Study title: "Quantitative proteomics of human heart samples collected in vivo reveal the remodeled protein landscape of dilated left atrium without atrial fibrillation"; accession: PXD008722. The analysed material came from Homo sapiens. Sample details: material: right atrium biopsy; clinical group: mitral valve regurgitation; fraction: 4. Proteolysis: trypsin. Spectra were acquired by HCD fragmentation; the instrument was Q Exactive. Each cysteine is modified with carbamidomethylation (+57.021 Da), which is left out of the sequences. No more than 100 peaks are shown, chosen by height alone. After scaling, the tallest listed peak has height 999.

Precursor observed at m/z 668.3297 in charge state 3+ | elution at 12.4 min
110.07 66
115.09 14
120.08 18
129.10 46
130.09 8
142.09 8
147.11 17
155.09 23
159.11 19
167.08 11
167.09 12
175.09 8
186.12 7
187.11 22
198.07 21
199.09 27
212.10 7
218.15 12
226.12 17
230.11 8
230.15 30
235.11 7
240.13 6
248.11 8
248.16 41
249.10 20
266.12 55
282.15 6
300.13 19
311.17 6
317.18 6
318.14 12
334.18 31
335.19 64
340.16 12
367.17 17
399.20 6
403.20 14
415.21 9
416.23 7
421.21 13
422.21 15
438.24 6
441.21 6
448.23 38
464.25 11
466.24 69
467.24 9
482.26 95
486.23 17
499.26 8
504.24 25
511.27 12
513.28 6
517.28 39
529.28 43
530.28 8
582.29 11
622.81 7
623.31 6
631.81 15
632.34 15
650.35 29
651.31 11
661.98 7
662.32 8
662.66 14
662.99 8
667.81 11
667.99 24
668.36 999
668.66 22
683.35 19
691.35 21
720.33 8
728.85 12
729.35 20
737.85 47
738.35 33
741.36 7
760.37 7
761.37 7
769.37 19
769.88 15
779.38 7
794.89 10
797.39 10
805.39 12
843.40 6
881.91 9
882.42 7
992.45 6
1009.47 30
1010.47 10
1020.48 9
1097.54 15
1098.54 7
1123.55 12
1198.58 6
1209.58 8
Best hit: unidentified